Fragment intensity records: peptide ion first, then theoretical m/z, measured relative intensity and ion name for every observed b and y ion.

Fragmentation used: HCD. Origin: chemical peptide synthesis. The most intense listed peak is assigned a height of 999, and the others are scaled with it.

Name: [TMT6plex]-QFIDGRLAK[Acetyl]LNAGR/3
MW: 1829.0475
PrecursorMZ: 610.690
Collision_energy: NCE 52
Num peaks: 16
120.081 609 immonium F
175.119 739 y(1)
232.140 110 y(2)
303.178 350 y(3)
358.229 999 b(1)
417.220 190 y(4)
473.769 70 b(6)^2
505.297 609 b(2)
530.305 250 y(5)
549.331 100 y(10)^2
618.381 140 b(3)
700.410 130 y(6)
733.408 220 b(4)
771.447 160 y(7)
790.430 90 b(5)
884.531 120 y(8)

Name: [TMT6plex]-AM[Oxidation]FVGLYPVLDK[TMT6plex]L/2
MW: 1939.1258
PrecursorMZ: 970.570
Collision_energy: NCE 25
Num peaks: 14
301.207 140 b(1)
448.243 130 b(2)
489.360 999 y(2)
595.311 170 b(3)
694.380 519 b(4)
717.471 130 y(4)
751.401 110 b(5)
864.485 300 b(6)
905.023 250 b(12)^2
913.592 759 y(6)
1027.548 390 b(7)
1076.655 260 y(7)
1246.761 310 y(9)
1451.781 240 b(11)

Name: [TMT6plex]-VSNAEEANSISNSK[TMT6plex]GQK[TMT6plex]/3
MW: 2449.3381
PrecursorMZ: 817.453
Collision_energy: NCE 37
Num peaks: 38
329.239 999 b(1)
376.276 619 y(1)
416.271 330 b(2)
459.810 190 y(4)^2
503.326 330 y(5)^2
504.334 180 y(2)
530.314 360 b(3)
560.348 330 y(6)^2
561.356 779 y(3)
601.351 390 b(4)
603.864 529 y(7)^2
660.406 180 y(8)^2
703.922 290 y(9)^2
730.393 569 b(5)
760.943 250 y(10)^2
796.462 470 y(11)^2
859.436 529 b(6)
860.983 240 y(12)^2
918.614 130 y(4)
925.505 140 y(13)^2
930.473 330 b(7)
945.502 170 b(14)^2
961.023 160 y(14)^2
974.013 70 b(15)^2
1005.646 160 y(5)
1018.045 100 y(15)^2
1038.042 80 b(16)^2
1044.516 240 b(8)
1061.561 450 y(16)^2
1119.689 130 y(6)
1131.548 230 b(9)
1206.721 440 y(7)
1244.632 80 b(10)
1319.805 70 y(8)
1331.664 40 b(11)
1406.837 50 y(9)
1520.880 40 y(10)
1532.739 30 b(13)

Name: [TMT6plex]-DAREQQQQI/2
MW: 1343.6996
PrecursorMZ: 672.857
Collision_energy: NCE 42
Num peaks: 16
132.102 130 y(1)
260.160 52 y(2)
345.197 830 b(1)
351.193 246 b(4)^2
415.222 337 b(5)^2
416.234 337 b(2)
479.251 519 b(6)^2
543.281 779 b(7)^2
572.335 117 b(3)
607.310 208 b(8)^2
701.378 272 b(4)
829.437 285 b(5)
929.480 272 y(7)
957.495 208 b(6)
1000.517 999 y(8)
1085.554 104 b(7)